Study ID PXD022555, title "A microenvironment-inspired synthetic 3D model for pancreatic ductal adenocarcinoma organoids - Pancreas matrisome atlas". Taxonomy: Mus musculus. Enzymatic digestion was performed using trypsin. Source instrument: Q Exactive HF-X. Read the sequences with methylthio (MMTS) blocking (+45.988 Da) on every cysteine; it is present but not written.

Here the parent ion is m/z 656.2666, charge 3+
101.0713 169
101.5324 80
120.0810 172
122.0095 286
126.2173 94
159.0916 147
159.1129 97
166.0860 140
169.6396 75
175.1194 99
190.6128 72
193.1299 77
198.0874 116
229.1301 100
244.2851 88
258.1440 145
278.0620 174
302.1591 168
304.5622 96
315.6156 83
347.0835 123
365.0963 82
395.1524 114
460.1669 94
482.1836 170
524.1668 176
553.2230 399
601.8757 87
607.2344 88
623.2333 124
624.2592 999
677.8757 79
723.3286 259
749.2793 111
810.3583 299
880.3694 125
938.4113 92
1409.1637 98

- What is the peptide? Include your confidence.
  CGVM[Oxidation]AVSGLCQSVAASCAR - 0.99

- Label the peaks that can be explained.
  imm Q = 101.0713 | a1 = 122.0095 | y1 = 175.1194 | y2-NH3 = 229.1301 | int(AVS) = 258.1440 | int(CQ) = 278.0620 | int(CQS-H2O) = 347.0835 | int(CQS) = 365.0963 | y3 = 395.1524 | b5-CH4SO = 460.1669 | y4 = 482.1836 | b5 = 524.1668 | y5 = 553.2230 | y6-NH3 = 607.2344 | b6 = 623.2333 | y6 = 624.2592 | y7 = 723.3286 | b8-H2O = 749.2793 | y8 = 810.3583 | b9 = 880.3694 | y9 = 938.4113

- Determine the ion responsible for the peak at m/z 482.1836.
  You are looking at y4 at m/z 482.1836, which corresponds to the last 4 residues (SCAR), charge 1+.

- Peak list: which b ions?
  b5, b6 and b9.